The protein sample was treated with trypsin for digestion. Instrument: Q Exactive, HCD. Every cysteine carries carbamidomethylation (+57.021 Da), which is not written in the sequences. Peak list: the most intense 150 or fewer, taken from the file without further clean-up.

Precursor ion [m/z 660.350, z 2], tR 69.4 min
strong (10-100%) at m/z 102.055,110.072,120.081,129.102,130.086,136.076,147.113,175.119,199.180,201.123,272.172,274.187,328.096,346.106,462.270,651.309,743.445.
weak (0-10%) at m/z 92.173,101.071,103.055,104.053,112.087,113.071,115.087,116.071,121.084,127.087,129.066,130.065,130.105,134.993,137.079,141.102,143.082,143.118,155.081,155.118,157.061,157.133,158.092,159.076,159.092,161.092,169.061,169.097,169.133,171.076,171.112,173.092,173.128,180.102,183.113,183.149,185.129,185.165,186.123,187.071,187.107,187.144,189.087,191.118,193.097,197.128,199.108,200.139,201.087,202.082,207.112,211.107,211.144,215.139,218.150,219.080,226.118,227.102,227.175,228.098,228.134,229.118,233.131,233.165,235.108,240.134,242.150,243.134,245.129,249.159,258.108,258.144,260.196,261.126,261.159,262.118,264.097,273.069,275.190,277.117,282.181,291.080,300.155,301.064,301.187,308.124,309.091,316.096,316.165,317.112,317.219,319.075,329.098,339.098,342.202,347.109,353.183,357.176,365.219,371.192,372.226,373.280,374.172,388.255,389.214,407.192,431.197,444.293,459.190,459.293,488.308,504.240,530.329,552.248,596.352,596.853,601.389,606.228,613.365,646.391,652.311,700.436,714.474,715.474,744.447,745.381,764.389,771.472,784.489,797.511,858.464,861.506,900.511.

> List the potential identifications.
1. (pyro)-QSM(ox)LM(ox)LLDLLK [confident, 99%]

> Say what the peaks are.
147.113: y1+
260.196: y2+
373.280: y3+
488.308: y4+
601.389: y5+
714.474: y6+
861.506: y7+
346.106: b3+
459.190: b4+
606.228: b5+
129.102: y1-H2O+
130.086: y1-NH3+
797.511: y7-CH4SO+
328.096: b3-H2O+
171.076: a2+
431.197: a4+
101.071: imm(Q)
104.053: imm(M)
130.105: y1-H2O+ isotope
329.098: b3-H2O+ isotope
347.109: b3+ isotope
715.474: y6+ isotope

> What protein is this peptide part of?
HTH-type transcriptional repressor CytR (cytR, B6EMM2), residues 298 to 308.

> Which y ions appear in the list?
y1, y2, y3, y4, y5, y6 and y7.

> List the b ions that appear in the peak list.
b3, b4 and b5.

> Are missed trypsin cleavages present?
It has none.